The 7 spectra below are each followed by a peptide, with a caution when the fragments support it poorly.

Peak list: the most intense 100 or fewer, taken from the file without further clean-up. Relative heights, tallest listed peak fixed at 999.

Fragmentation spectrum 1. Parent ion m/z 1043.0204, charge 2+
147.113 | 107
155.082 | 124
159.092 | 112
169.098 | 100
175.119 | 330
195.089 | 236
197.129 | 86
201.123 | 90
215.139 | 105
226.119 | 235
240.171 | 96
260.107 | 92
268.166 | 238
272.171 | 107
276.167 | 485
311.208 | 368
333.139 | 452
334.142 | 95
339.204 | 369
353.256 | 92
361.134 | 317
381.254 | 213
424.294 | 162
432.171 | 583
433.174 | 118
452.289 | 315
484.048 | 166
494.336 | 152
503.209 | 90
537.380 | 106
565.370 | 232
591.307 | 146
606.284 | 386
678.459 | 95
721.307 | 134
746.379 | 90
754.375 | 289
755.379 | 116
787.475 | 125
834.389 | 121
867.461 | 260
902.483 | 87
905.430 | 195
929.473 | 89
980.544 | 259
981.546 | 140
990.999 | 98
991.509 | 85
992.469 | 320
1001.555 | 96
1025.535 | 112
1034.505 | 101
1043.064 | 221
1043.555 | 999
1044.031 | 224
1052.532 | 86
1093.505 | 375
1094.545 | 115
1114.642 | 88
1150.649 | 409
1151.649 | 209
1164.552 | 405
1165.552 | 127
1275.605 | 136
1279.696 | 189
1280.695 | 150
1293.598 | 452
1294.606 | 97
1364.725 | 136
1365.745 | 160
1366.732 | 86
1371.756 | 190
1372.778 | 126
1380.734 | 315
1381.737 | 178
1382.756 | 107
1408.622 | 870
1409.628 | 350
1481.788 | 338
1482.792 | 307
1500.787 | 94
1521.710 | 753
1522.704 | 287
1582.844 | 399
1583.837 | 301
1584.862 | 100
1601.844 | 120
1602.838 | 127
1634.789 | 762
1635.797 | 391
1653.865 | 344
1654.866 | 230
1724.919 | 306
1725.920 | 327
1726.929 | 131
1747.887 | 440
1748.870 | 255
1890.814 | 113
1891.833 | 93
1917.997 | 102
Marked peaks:
* 159.092 = W immonium
* 175.119 = y1
* 276.167 = y2
* 333.139 = a2
* 334.142 = a2 isotope
* 361.134 = b2
* 432.171 = b3
* 433.174 = b3 isotope
* 503.209 = b4
* 591.307 = y5
* 754.375 = y6
* 755.379 = y6 isotope
* 867.461 = y7
* 980.544 = y8
* 981.546 = y8 isotope
* 1034.505 = precursor-NH3²⁺
* 1150.649 = y10
* 1151.649 = y10 isotope
* 1279.696 = y11
* 1280.695 = y11 isotope
* 1380.734 = y12
* 1381.737 = y12 isotope
* 1481.788 = y13
* 1482.792 = y13 isotope
* 1582.844 = y14
* 1583.837 = y14 isotope
* 1653.865 = y15
* 1654.866 = y15 isotope
* 1724.919 = y16
* 1725.920 = y16 isotope
* 1726.929 = y16 2nd isotope
Top candidate: C[+71.0371]WAATTTEGLLIYSLDTR - likely

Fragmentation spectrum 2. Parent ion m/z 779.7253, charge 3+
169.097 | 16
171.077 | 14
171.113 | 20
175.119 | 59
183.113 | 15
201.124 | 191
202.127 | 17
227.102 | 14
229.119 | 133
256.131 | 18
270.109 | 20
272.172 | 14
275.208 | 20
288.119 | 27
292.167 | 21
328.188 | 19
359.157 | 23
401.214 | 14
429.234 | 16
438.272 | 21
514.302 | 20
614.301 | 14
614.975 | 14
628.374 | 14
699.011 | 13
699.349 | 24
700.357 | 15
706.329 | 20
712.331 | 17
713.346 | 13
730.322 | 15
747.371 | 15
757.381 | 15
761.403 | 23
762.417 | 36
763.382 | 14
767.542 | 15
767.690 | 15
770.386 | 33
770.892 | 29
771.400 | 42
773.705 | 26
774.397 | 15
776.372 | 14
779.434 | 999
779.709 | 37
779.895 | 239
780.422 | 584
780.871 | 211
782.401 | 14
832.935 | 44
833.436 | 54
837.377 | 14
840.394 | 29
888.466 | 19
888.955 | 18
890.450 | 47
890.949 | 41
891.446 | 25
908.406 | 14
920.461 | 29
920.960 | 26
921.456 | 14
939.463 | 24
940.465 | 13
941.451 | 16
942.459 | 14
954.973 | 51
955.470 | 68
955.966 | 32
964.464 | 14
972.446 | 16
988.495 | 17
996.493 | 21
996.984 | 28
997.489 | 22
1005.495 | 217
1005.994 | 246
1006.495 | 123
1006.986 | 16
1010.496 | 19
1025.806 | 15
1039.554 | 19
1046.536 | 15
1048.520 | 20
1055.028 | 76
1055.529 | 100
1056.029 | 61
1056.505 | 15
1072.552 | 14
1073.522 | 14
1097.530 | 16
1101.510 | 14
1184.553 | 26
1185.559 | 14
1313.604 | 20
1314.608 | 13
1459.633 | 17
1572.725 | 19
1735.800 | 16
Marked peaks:
* 201.124 = a2
* 202.127 = a2 isotope
* 229.119 = b2
* 275.208 = y2
* 292.167 = YK internal
* 328.188 = b3
* 429.234 = b4
* 438.272 = y3
* 832.935 = y14²⁺
* 833.436 = y14²⁺ isotope
* 890.450 = y15²⁺
* 890.949 = y15²⁺ isotope
* 891.446 = y15²⁺ 2nd isotope
* 941.451 = b17-H2O²⁺
* 954.973 = y16²⁺
* 955.470 = y16²⁺ isotope
* 955.966 = y16²⁺ 2nd isotope
* 996.493 = y17-H2O²⁺
* 996.984 = y17-NH3²⁺
* 997.489 = y17-NH3²⁺ isotope
* 1005.495 = y17²⁺
* 1005.994 = y17²⁺ isotope
* 1006.495 = y17²⁺ 2nd isotope
* 1055.028 = y18²⁺
* 1055.529 = y18²⁺ isotope
* 1056.029 = y18²⁺ 2nd isotope
Top candidate: DLVTEDTGVRNEAQEEIYKK - very likely

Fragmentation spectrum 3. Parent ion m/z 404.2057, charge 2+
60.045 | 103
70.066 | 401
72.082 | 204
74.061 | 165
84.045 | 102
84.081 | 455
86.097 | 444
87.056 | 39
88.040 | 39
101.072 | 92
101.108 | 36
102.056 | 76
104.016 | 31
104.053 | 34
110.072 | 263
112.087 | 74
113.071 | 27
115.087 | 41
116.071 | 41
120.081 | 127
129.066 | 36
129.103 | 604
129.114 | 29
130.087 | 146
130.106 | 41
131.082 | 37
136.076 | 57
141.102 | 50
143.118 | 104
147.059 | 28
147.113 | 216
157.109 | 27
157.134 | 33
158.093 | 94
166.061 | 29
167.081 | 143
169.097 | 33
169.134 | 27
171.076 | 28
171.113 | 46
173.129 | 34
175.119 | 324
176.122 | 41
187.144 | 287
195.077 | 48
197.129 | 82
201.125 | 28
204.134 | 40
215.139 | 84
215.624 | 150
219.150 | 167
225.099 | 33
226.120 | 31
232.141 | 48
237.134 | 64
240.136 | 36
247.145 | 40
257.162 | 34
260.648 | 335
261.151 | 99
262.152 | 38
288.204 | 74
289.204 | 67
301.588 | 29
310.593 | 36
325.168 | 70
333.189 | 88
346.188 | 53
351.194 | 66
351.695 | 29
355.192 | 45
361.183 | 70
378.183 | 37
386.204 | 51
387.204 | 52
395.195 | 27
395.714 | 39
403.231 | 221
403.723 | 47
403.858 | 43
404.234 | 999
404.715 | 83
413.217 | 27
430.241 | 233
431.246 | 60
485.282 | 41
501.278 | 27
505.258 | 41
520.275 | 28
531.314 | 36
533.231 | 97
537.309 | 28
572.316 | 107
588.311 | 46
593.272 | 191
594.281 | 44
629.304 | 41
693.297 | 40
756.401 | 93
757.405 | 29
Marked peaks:
* 60.045 = S immonium
* 74.061 = a1
* 84.081 = K-NH3 immonium
* 86.097 = L/I immonium
* 101.108 = K immonium
* 129.103 = y1-H2O
* 130.087 = y1-NH3
* 130.106 = y1-H2O isotope
* 147.113 = y1
* 187.144 = a2
* 197.129 = b2-H2O
* 204.134 = y2
* 215.139 = b2
* 378.183 = y3
* 593.272 = y6
* 594.281 = y6 isotope
Top candidate: TLAGSC[+71.0371]GK - likely

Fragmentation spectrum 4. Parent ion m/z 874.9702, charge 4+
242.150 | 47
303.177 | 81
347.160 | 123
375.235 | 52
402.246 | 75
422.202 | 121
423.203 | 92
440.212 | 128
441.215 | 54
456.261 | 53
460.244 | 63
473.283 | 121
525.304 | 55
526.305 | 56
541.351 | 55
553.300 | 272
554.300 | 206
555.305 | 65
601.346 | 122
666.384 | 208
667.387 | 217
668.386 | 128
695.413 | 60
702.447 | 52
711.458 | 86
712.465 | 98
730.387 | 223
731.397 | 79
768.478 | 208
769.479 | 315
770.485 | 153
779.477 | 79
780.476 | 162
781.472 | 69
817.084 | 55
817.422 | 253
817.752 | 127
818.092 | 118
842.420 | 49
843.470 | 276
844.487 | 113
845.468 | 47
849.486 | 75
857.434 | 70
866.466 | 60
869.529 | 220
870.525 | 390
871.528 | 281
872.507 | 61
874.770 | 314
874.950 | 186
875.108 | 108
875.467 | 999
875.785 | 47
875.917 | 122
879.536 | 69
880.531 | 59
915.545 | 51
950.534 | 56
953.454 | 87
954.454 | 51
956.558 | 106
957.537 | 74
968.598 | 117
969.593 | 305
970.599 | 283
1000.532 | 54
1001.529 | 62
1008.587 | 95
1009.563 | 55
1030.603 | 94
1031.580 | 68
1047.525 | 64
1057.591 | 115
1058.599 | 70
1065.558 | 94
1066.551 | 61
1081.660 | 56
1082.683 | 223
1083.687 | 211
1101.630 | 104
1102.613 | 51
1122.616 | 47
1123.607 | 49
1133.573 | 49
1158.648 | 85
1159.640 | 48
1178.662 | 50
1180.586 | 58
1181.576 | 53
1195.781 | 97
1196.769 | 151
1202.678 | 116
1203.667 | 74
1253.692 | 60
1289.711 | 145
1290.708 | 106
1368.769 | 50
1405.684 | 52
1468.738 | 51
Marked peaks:
* 303.177 = y3
* 456.261 = y5-NH3
* 473.283 = y5
* 541.351 = b4
* 553.300 = b9-H2O²⁺
* 601.346 = y6
* 730.387 = y7
* 731.397 = y7 isotope
* 843.470 = y8
* 956.558 = y9
* 1008.587 = b8
* 1057.591 = y10
* 1058.599 = y10 isotope
* 1123.607 = b9
* 1158.648 = y11
* 1368.769 = y13
Top candidate: LKLWPELQDN[+0.9840]GGDYVSAALGPLTTLLEQGLGAR - toss-up; alternatively LKLWPELQDNGGDYVSAALGPLTTLLEQGLGAR via the M+1 peak - long shot

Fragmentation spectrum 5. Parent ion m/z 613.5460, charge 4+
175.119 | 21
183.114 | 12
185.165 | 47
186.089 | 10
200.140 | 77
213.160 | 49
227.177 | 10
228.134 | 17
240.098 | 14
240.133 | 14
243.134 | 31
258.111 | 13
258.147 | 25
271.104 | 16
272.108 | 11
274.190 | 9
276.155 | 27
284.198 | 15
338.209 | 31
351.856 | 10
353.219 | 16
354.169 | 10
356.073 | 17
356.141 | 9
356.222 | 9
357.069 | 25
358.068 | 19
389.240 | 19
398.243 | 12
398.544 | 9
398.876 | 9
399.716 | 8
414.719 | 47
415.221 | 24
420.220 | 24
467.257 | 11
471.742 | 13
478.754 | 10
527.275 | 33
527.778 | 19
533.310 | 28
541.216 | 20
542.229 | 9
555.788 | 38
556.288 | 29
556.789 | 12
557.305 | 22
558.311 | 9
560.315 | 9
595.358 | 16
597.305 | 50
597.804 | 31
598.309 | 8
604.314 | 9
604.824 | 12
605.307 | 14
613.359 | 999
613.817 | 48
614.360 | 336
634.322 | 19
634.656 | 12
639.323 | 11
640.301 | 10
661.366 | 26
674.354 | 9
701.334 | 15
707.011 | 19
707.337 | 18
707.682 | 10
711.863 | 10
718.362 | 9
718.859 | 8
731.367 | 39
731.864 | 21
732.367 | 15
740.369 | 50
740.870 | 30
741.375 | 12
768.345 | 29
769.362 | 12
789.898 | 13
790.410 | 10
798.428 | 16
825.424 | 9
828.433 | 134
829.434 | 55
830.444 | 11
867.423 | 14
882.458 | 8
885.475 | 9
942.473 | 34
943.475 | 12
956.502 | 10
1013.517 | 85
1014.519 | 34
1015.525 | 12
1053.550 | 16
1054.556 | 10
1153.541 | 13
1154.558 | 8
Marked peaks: no ion series assigned
Top candidate: not identified

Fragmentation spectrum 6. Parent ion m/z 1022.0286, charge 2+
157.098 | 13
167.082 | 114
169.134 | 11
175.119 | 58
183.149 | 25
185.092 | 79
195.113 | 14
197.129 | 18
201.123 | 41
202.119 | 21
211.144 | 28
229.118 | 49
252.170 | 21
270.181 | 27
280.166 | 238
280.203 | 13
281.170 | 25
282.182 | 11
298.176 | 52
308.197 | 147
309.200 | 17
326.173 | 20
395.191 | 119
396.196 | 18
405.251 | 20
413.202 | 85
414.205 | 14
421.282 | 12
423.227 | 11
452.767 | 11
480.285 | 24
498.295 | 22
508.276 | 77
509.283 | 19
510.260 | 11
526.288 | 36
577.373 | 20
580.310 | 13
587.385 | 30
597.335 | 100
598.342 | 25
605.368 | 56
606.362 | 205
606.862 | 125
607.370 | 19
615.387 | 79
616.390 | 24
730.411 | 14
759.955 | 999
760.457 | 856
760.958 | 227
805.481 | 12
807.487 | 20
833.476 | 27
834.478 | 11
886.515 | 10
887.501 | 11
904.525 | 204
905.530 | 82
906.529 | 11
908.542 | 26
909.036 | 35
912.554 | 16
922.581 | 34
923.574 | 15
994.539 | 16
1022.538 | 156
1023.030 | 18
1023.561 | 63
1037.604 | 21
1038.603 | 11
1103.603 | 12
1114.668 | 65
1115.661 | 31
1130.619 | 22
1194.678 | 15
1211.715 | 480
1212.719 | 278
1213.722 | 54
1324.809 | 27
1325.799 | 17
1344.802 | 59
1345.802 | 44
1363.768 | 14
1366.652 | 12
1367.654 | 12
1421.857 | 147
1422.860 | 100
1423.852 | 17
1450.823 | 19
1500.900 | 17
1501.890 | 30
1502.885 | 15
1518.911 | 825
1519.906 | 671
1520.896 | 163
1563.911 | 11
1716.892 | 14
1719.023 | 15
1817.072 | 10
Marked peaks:
* 175.119 = y1
* 201.123 = a2
* 229.118 = b2
* 298.176 = a3
* 326.173 = b3
* 395.191 = b4-H2O
* 396.196 = b4-H2O isotope
* 413.202 = b4
* 414.205 = b4 isotope
* 510.260 = b5
* 1716.892 = y15
Top candidate: LDPSPLRDTVASALMYHR via the M+1 peak - long shot

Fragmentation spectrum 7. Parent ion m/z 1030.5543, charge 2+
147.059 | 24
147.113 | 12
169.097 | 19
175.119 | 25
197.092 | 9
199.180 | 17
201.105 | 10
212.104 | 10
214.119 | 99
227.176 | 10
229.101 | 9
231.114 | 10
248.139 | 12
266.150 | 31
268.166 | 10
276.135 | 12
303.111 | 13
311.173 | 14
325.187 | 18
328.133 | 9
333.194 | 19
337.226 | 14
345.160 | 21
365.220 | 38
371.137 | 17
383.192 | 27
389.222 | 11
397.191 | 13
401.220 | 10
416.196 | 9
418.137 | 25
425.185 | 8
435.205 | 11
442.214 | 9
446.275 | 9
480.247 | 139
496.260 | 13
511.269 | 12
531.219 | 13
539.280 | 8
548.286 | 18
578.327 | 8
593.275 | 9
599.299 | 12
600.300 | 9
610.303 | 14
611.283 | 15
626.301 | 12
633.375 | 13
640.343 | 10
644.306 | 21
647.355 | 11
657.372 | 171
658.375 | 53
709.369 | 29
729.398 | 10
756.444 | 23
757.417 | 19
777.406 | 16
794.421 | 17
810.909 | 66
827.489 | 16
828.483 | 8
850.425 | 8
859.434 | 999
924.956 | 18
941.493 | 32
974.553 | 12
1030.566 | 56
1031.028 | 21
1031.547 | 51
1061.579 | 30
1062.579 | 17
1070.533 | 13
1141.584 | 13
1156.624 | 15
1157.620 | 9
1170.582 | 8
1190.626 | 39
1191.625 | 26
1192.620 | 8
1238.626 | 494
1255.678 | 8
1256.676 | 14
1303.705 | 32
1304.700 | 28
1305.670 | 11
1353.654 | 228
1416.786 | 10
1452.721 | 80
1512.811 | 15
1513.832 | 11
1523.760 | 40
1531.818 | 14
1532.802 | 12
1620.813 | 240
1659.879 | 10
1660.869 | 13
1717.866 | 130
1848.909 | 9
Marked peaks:
* 147.113 = y1
* 199.180 = a2
* 227.176 = b2
* 333.194 = y2
* 401.220 = b3
* 446.275 = y3
* 511.269 = b5-H2O
* 626.301 = b6-H2O
* 640.343 = y5-NH3
* 644.306 = b6
* 657.372 = y5
* 658.375 = y5 isotope
* 756.444 = y6
* 757.417 = y13-H2O²⁺
* 827.489 = y7
* 974.553 = y8
* 1061.579 = y9
* 1062.579 = y9 isotope
* 1190.626 = y10
* 1191.625 = y10 isotope
* 1192.620 = y10 2nd isotope
* 1303.705 = y11
* 1304.700 = y11 isotope
* 1416.786 = y12
* 1531.818 = y13
* 1659.879 = y15
* 1660.869 = y15 isotope
Top candidate: LLC[+71.0371]GADLLESFAVPNLWK - toss-up

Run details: The sample derives from Homo sapiens. Whole-cell lysates of DIPG cells immunoprecipitated with anti-Flag affinity gel, eluates run on SDS-PAGE, Coomassie-stained bands excised, in-gel digested and analysed by LC-MS/MS on a Q Exactive HF; database search against human UniProt at 1% FDR. Conditions of this sample: material: anti-Flag immunoprecipitate from whole-cell lysate; extract: Flag affinity pull-down, SDS-PAGE gel bands. Cleaved with trypsin. Acquisition: HCD on Q Exactive HF.